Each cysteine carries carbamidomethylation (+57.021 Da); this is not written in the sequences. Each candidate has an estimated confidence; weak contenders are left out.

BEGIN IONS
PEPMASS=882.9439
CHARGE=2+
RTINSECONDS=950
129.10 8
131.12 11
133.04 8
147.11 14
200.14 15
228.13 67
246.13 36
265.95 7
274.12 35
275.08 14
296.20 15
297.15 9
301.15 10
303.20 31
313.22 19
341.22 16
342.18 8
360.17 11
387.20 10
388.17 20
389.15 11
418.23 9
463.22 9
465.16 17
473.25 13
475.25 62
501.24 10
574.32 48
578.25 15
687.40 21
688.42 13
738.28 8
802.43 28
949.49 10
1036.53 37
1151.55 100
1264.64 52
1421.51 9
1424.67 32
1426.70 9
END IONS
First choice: GGILCIDSFDIVGDGVK (99%)
Modified residues: only the fixed ones
Chemical formula: C77H125N19O26S
Precursor error: -1.8 ppm
Matched intensity: 80%
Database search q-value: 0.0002
Stretches of unproven order: G1-I3, G15-V16
Identified fragments:
y1-H2O 129.10
imm C(cam) 133.04
y1 147.11
a3 200.14
b3 228.13
int. LC-CO 246.13
int. LC 274.12
y3 303.20
a4 313.22
b4 341.22
int. ILC 387.20
y4 418.23
int. DSFD 465.16
a5 473.25
y5 475.25
b5 501.24
y6 574.32
y7 687.40
y8 802.43
y9 949.49
y10 1036.53
y11 1151.55
y12 1264.64
y13 1424.67

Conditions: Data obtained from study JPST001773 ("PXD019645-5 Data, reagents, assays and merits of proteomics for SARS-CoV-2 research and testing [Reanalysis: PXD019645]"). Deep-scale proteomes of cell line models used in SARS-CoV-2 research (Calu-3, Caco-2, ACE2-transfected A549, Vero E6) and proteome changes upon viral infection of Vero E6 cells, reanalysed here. Proteolytic enzyme: trypsin. The mass spectrometer used for acquisition was Orbitrap Fusion Lumos.